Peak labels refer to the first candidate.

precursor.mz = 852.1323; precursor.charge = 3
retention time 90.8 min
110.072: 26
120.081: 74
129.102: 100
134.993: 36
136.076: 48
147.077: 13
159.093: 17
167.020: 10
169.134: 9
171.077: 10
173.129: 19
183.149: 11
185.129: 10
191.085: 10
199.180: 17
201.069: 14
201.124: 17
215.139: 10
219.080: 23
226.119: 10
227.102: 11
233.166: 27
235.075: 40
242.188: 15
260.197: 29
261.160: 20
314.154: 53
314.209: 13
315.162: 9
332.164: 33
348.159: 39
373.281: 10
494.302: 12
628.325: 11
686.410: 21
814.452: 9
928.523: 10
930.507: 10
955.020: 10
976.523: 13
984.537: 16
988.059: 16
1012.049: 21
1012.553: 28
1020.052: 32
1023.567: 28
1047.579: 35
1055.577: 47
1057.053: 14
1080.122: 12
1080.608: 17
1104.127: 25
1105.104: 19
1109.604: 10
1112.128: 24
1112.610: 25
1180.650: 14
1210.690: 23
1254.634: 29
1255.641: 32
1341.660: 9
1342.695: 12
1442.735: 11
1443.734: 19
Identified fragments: 191.085 (a2), 201.069 (b2-18), 219.080 (b2), 242.188 (y2-18), 260.197 (y2), 314.154 (b3-18), 314.209 (internal SLL), 332.164 (b3), 373.281 (y3), 628.325 (y11-17(2+)), 686.410 (y6), 930.507 (y8), 984.537 (y18(2+)), 988.059 (y19-64(2+)), 1020.052 (y19(2+)), 1023.567 (b10-18), 1055.577 (y20(2+)), 1080.122 (y21-64(2+)), 1112.128 (y21(2+)), 1112.610 (b11), 1255.641 (y11-17)
Proposed peptide: MSLLAANNLLAGLRGEPM(ox)PSELKL - 0.90
Elemental formula: C111H192N30O34S2; Precursor error: +3.6 ppm; Share of listed intensity explained: 34%; Bond coverage: 10 of 23; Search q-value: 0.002; Source protein: Glyoxylate reductase/hydroxypyruvate reductase (GRHPR, Q9UBQ7); Residues: 305-328; Species: Homo sapiens; Order not fixed by the main ion series: M1-S2, N7-A11, G12-E16, P17-M18, P19-E21, K23-L24

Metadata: Species listed for the study: Escherichia coli and Homo sapiens. Sample conditions: strain: A549; material: cells. Protease: none. Instrument: Orbitrap Exploris 480 (fragmentation by HCD).